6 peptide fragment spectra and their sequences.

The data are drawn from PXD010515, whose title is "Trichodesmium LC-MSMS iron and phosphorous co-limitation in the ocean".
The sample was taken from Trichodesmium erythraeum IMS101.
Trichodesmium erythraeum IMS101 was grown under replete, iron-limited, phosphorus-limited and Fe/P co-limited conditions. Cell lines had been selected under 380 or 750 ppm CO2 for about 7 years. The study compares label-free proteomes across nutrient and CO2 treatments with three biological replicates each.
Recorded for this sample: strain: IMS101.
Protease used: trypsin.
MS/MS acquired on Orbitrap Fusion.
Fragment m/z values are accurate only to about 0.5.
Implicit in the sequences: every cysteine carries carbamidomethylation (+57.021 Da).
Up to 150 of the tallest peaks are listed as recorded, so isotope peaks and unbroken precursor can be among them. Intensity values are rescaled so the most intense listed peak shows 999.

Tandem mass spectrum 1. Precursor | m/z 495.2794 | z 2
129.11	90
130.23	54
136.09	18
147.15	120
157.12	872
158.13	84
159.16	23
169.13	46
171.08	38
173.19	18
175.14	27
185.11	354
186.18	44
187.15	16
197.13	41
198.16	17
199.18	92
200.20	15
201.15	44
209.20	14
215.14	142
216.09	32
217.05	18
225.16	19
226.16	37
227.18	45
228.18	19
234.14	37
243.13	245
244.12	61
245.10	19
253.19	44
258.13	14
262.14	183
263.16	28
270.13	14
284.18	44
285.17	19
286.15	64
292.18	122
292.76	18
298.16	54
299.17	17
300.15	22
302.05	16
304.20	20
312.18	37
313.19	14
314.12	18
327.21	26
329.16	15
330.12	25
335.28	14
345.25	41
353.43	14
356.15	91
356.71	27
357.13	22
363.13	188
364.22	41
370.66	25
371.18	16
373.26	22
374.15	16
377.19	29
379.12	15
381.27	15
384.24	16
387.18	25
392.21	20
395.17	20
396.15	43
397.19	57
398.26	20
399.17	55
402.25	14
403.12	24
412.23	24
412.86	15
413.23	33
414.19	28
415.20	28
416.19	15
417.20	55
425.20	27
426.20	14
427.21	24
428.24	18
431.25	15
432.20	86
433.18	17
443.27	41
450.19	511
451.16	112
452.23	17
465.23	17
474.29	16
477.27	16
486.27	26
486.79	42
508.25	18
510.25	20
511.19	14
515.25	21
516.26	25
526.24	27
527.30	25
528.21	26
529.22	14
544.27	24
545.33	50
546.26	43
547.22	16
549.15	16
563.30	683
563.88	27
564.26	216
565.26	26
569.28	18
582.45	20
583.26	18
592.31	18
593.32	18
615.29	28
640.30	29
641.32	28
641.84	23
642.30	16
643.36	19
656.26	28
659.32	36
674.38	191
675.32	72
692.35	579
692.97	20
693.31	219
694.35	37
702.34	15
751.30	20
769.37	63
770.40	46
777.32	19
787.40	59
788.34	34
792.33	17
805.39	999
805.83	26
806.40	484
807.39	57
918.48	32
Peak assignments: 805.39 y7 | 157.12 a2 | 563.30 y5 | 692.35 y6 | 450.19 y4 | 185.11 b2 | 674.38 y6-H2O | 363.13 y3 | 262.14 y2 | 147.15 y1 | 451.16 y4 iso1 | 129.11 y1-H2O | 432.20 y4-H2O | 787.40 y7-H2O | 298.16 b3 | 545.33 y5-H2O | 364.22 y3 iso1 | 918.48 y8 | 427.21 b4
Proposed peptide: ALLELSTDK, probability 99%
Taxon: Trichodesmium erythraeum

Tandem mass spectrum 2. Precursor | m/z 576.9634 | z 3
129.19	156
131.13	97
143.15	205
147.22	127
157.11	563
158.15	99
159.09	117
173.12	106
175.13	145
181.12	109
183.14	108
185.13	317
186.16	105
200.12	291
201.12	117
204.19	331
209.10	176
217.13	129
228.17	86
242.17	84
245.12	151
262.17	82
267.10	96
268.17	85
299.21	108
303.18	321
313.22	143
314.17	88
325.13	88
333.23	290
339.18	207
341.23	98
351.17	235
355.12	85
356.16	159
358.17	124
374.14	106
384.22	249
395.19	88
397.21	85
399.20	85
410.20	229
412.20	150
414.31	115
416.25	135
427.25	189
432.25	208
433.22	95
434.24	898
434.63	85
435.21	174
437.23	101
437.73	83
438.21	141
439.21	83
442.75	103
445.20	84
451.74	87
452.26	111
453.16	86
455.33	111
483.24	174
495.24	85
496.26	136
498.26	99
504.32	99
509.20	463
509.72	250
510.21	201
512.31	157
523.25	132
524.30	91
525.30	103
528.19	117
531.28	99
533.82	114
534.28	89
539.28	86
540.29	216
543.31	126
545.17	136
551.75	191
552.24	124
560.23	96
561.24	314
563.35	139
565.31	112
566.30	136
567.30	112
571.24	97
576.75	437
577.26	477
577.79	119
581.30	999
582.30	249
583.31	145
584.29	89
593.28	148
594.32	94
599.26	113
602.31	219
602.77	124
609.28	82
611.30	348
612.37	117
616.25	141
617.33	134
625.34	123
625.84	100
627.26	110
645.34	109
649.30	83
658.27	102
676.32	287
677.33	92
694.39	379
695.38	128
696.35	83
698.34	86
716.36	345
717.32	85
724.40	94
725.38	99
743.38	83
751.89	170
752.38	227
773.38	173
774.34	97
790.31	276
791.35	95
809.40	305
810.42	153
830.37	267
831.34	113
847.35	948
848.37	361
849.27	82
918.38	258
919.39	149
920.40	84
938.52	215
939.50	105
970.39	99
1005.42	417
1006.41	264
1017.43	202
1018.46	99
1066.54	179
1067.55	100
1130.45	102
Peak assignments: 847.35 y8 | 157.11 a2 | 1005.42 y10 | 848.37 y8 iso1 | 611.30 b7 | 204.19 y2 | 303.18 y3 | 185.13 b2 | 561.24 y5 | 676.32 y6 | 790.31 y7 | 830.37 y8-NH3 | 1006.41 y10 iso1 | 918.38 y9 | 384.22 b4 | 540.29 b6 | 432.25 y4 | 483.24 b5 | 919.39 y9 iso1 | 593.28 b7-H2O | 523.25 b6-NH3 | 612.37 b7 iso1 | 831.34 y8-NH3 iso1 | 658.27 y6-H2O | 791.35 y7 iso1 | 724.40 b8 | 677.33 y6 iso1 | 228.17 a3 | 649.30 b14 2+
Proposed peptide: AIAQVGAISAGNDEEVGK, probability 98%
Taxon: Trichodesmium erythraeum

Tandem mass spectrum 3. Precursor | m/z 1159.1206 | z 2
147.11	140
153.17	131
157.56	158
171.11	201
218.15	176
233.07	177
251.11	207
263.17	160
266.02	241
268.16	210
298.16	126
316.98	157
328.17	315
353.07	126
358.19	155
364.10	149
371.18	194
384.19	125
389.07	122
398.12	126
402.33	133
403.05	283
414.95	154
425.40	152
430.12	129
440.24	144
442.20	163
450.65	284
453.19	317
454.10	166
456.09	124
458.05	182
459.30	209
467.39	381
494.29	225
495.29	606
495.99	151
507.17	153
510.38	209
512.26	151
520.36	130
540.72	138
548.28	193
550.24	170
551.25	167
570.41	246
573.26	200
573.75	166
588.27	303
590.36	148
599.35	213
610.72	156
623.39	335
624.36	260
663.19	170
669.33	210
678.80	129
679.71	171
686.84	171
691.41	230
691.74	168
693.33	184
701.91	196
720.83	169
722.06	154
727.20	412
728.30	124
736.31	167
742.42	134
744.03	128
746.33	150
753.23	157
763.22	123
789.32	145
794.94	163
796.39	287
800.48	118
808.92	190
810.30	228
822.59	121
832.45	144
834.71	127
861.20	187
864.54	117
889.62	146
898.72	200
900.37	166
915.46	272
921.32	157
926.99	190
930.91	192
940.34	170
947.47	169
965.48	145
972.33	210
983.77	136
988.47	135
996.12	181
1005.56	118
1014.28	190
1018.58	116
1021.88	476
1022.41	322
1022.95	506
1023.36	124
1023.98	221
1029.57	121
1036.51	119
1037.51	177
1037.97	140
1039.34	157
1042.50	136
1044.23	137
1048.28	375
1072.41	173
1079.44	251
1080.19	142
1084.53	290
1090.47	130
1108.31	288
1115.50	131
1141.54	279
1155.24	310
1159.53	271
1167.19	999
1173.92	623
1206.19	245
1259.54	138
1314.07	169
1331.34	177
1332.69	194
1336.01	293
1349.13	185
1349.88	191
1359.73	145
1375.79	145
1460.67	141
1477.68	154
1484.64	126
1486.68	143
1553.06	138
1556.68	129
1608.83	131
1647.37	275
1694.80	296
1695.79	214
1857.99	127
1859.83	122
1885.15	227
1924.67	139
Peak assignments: 495.29 b4 | 623.39 b5 | 328.17 y3-H2O | 588.27 y5 | 1694.80 y17 | 915.46 y8 | 1695.79 y17 iso1 | 459.30 y4 | 218.15 y2 | 947.47 b9 | 442.20 y4-NH3 | 358.19 b3 | 147.11 y1 | 1484.64 y15 | 1018.58 b10
Proposed peptide: IMIHQPLGGAQGQAVDIEIQAK, probability 99%
Taxon: Trichodesmium erythraeum

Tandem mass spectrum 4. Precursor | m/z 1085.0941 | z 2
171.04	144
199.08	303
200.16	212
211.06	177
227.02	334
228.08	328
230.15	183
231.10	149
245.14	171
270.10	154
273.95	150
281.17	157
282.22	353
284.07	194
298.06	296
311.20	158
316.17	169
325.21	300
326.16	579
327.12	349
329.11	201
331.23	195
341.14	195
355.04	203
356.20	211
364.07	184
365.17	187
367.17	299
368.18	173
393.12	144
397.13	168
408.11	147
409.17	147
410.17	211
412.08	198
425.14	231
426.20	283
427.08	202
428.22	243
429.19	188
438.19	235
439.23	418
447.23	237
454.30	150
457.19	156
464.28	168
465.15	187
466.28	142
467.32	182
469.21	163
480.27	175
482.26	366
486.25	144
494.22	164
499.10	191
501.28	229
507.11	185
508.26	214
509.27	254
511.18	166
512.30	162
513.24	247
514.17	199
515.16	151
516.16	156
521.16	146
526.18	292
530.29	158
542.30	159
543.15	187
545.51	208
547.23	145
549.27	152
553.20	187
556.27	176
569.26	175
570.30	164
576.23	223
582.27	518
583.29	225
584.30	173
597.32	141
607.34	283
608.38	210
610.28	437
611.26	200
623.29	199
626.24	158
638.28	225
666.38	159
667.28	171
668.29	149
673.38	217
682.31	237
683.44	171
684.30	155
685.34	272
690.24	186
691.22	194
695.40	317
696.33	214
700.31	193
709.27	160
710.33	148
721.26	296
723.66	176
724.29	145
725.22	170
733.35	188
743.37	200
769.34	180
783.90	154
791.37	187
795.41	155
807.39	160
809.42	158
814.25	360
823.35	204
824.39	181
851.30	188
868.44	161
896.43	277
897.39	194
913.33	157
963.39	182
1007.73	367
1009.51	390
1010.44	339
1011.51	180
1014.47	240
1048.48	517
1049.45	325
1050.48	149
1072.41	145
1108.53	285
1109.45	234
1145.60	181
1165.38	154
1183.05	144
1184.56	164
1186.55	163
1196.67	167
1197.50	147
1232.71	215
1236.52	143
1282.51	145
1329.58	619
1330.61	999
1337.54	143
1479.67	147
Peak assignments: 1329.58 y12 | 1048.48 y9 | 610.28 y5 | 1049.45 y9 iso1 | 325.21 b3 | 367.17 y3 | 438.19 b4 | 1232.71 y11 | 508.26 b5-NH3 | 611.26 y5 iso1 | 211.06 b2-NH3 | 709.27 b7-H2O | 626.24 b6
Proposed peptide: NLPLSTTIPALPEVINEYGK, probability 99%
Taxon: Trichodesmium erythraeum

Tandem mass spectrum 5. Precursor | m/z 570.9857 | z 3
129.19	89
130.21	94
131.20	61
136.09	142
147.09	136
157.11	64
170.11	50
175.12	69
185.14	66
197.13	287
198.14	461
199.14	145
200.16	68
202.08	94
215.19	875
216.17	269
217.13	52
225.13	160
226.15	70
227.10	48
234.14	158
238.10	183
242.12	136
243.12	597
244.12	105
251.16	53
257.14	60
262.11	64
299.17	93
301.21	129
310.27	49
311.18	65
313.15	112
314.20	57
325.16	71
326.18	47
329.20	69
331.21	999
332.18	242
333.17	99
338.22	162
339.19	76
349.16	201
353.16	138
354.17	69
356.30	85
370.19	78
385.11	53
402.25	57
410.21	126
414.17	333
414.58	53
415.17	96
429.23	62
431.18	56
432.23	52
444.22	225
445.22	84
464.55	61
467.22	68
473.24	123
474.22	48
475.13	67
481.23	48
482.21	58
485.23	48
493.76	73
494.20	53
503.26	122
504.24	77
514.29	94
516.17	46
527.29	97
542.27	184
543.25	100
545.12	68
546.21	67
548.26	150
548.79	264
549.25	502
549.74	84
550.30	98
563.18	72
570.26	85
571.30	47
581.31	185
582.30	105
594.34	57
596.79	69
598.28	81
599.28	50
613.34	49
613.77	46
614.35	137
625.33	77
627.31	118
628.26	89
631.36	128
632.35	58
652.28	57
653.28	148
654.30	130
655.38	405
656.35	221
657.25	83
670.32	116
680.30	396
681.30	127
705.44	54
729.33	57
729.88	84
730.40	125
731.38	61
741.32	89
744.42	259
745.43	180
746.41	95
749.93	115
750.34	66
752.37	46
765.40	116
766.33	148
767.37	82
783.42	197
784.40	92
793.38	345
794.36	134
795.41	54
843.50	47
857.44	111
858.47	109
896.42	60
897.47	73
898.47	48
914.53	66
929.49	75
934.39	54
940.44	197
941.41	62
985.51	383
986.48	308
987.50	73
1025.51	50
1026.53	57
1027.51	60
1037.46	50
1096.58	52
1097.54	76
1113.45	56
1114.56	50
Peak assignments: 331.21 y3 | 215.19 a2 | 243.12 b2 | 985.51 y9 | 986.48 y9 iso1 | 744.42 y6 | 444.22 y4 | 783.42 b7 | 581.31 y5 | 338.22 b3-H2O | 225.13 b2-H2O | 234.14 y2 | 136.09 imm. Y | 147.09 y1 | 730.40 b13-H2O 2+ | 765.40 b7-H2O | 313.15 y3-H2O | 857.44 y7 | 784.40 b7 iso1 | 356.30 b3 | 445.22 y4 iso1 | 598.28 b5 | 467.22 b4-H2O | 429.23 y7 2+ | 485.23 b4
Proposed peptide: ELLELQGAIYHIPSK, probability 99%
Taxon: Trichodesmium erythraeum

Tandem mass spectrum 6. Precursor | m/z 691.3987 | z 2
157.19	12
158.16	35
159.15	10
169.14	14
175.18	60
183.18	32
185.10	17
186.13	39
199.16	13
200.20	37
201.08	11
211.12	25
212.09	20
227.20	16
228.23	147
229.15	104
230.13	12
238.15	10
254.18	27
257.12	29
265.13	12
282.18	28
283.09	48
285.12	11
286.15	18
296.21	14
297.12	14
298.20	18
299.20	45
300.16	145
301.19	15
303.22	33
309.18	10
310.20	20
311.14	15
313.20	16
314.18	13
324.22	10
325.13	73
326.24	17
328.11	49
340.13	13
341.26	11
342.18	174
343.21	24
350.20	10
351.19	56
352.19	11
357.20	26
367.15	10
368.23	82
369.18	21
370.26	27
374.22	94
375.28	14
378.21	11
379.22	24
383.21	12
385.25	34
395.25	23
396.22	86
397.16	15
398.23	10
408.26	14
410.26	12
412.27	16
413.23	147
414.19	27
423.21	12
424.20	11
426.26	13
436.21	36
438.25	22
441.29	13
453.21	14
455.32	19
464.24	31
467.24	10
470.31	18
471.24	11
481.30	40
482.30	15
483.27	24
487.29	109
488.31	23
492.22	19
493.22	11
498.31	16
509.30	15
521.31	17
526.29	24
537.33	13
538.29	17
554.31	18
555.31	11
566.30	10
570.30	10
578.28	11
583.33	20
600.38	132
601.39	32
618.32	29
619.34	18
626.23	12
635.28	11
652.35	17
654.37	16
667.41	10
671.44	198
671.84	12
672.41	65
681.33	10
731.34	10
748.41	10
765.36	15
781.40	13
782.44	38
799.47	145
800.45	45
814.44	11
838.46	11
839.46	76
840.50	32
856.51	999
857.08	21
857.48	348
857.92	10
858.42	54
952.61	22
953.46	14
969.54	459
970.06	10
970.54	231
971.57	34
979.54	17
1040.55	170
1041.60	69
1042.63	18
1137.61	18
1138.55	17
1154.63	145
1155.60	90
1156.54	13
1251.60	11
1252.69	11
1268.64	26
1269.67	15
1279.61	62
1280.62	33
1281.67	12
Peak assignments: 856.51 y8 | 969.54 y9 | 671.44 y6 | 342.18 b3 | 1040.55 y10 | 228.23 b2 | 413.23 b4 | 799.47 y7 | 1154.63 y11 | 600.38 y5 | 487.29 y4 | 374.22 y3 | 1155.60 y11 iso1 | 396.22 b4-NH3 | 839.46 y8-NH3 | 325.13 b3-NH3 | 1041.60 y10 iso1 | 175.18 y1 | 800.45 y7 iso1 | 200.20 a2 | 158.16 y1-NH3 | 385.25 a4 | 303.22 y2 | 601.39 y5 iso1 | 840.50 y8-NH3 iso1 | 414.19 b4 iso1 | 357.20 y3-NH3 | 1268.64 y12 | 211.12 b2-NH3 | 526.29 b5 | 395.25 b4-H2O | 488.31 y4 iso1 | 952.61 y9-NH3 | 1269.67 y12 iso1 | 397.16 b4-NH3 iso1 | 375.28 y3 iso1 | 953.46 y9-NH3 iso1
Proposed peptide: INNALGQALLAQR, probability 99%
Taxon: Trichodesmium erythraeum